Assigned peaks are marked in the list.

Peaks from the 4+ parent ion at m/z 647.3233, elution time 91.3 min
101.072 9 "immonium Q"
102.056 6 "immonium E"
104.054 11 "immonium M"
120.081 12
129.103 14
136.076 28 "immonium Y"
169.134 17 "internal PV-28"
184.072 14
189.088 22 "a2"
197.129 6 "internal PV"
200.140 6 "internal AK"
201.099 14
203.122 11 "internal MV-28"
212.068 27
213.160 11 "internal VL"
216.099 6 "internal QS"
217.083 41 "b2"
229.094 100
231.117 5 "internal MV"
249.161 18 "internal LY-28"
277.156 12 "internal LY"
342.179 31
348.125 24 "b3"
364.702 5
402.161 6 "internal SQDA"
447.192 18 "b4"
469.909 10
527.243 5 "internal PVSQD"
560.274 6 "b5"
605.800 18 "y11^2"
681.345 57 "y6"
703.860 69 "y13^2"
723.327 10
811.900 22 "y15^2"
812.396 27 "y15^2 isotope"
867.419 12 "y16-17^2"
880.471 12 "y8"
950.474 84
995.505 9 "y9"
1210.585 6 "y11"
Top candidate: SEMVLYIQSEPVSQDAKPTGHNR (secure)
Molecular formula: C110H176N32O38S | Calculated monoisotopic mass: 2585.2544 Da | Mass error: +3.7 ppm | Bonds covered: 10 of 22 | Organism: Homo sapiens

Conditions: The material is from Homo sapiens. Enzyme: trypsin. The fragments were produced by HCD.